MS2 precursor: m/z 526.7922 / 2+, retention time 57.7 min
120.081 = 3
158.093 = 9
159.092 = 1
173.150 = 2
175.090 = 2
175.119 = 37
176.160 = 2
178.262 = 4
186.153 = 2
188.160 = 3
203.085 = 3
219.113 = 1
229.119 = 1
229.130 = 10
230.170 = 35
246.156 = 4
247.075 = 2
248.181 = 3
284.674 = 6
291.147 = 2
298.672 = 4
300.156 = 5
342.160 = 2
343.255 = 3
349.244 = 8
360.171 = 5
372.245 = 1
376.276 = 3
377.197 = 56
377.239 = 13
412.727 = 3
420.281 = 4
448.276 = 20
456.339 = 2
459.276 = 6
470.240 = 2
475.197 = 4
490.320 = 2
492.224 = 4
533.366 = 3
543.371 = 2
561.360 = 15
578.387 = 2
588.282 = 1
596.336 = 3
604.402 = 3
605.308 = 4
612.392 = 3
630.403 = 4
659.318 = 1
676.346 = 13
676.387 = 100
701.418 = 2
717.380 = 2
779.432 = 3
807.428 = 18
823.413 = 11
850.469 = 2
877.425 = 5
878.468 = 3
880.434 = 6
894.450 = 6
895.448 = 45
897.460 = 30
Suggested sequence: [+229.1629]-FALDMAR [firm, 99%]
Mods: a TMT 6/10/11-plex tag on the N-terminus
Formula: C44[13C]4H78N11[15N]O12S
Intensity explained: 68%
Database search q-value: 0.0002
Taxon: Cricetulus griseus
Neutral mass: 1051.570 Da
Peak annotations:
* 676.387 = b4
* 377.197 = y3
* 175.119 = y1
* 230.170 = whole tag
* 448.276 = b2
* 807.428 = b5
* 561.360 = b3
* 377.239 = b1
* 676.346 = y6
* 229.130 = y2-NH3
* 158.093 = y1-NH3
* 349.244 = a1
* 300.156 = int ALD
* 360.171 = y3-NH3
* 605.308 = y5
* 492.224 = y4
* 246.156 = y2
* 475.197 = y4-NH3
* 420.281 = a2
* 779.432 = a5
* 120.081 = immonium F
* 878.468 = b6
* 203.085 = int MA
* 533.366 = a3
* 175.090 = int MA-CO
* 247.075 = int DM
* 850.469 = a6
* 659.318 = y6-NH3
* 588.282 = y5-NH3
* 229.119 = int LD

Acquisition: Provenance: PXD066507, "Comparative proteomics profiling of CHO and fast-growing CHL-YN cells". The biological material was derived from Cricetulus griseus. Sample details: tmt channels: CHO-K1-IgG cells, CHL-YN-IgG cells, lung tissue (triplicates); fraction: 12. Proteins were digested with trypsin. Instrument: Orbitrap Fusion Lumos; fragmentation: HCD.